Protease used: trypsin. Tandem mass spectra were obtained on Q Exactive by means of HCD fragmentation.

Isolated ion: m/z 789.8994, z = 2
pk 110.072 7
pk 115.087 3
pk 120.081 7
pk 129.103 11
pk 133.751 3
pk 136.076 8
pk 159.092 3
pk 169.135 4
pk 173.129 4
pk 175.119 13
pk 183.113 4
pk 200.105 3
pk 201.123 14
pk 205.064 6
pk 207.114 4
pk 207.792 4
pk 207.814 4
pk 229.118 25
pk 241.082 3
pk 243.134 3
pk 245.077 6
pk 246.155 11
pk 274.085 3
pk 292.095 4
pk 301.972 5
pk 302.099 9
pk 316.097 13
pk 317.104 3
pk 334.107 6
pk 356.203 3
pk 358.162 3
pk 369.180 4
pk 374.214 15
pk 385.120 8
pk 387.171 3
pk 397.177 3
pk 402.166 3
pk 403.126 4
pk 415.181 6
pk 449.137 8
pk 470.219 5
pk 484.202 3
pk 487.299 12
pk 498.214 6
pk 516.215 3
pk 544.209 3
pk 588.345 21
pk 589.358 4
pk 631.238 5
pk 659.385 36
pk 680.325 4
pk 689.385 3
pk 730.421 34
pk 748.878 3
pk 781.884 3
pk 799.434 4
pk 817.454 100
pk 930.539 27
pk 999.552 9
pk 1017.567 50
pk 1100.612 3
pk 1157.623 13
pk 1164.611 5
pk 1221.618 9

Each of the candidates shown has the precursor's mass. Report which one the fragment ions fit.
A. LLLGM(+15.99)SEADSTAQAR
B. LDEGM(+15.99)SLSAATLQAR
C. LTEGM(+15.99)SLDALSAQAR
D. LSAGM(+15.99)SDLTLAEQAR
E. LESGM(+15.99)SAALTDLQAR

Select B (LDEGM(+15.99)SLSAATLQAR). Matched b and y ions stand at 3 for A, 15 for B, 3 for C, 4 for D and 5 for E.

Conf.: secure, 99%
Matched peaks: y8 = 817.454, y10 = 1017.567, y6 = 659.385, y7 = 730.421, y9 = 930.539, b2 = 229.118, y5 = 588.345, y3 = 374.214, a2 = 201.123, y1 = 175.119, y12-CH4SO = 1157.623, EGM(+15.99)-H2O internal = 316.097, y4 = 487.299, y2 = 246.155, y12 = 1221.618, DEG internal = 302.099, y10-H2O = 999.552, DEGM(+15.99) internal = 449.137, GM(+15.99) internal = 205.064, b4 = 415.181, EGM(+15.99) internal = 334.107, DE internal = 245.077, b6-H2O = 631.238, y11 = 1164.611, y8-H2O = 799.434, GM(+15.99)S internal = 292.095, y11-CH4SO = 1100.612, b5-H2O = 544.209, b3 = 358.162, GM(+15.99)S-H2O internal = 274.085, y3-H2O = 356.203